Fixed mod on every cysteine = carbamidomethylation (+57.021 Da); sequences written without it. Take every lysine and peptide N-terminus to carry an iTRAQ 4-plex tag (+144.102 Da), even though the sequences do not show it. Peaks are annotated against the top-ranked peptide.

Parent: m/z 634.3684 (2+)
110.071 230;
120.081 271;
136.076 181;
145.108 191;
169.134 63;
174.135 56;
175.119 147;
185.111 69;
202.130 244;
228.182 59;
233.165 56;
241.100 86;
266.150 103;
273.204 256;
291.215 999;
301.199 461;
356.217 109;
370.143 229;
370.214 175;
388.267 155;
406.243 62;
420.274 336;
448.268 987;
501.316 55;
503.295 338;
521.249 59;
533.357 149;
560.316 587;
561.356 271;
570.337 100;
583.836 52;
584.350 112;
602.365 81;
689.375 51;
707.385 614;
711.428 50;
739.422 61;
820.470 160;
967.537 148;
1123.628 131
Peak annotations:
* 291.215 = y(1)
* 406.243 = y(2)
* 503.295 = y(3)
* 560.316 = y(4)
* 707.385 = y(5)
* 820.470 = y(6)
* 967.537 = y(7)
* 202.130 = b(1)
* 301.199 = b(2)
* 448.268 = b(3)
* 561.356 = b(4)
* 689.375 = y(5)-H2O
* 174.135 = a(1)
* 273.204 = a(2)
* 420.274 = a(3)
* 533.357 = a(4)
* 120.081 = imm. F
* 145.108 = cleaved tag
Leading candidate: GVFIFGPDK [secure, 99%]
Calculated monoisotopic mass: 1266.7216 Da | Mass error: +0.5 ppm | Share of listed intensity explained: 72% | Backbone bonds with an ion: 8 of 8 | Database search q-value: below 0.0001 | Order not shown by the fragments: none

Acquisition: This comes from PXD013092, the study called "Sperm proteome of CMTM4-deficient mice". Sample source (organism): Mus musculus. Experimental condition: material: sperm; itraq mix: Cmtm4 knockout and wild type. Protease used: trypsin. What were the spectra measured on? Q Exactive.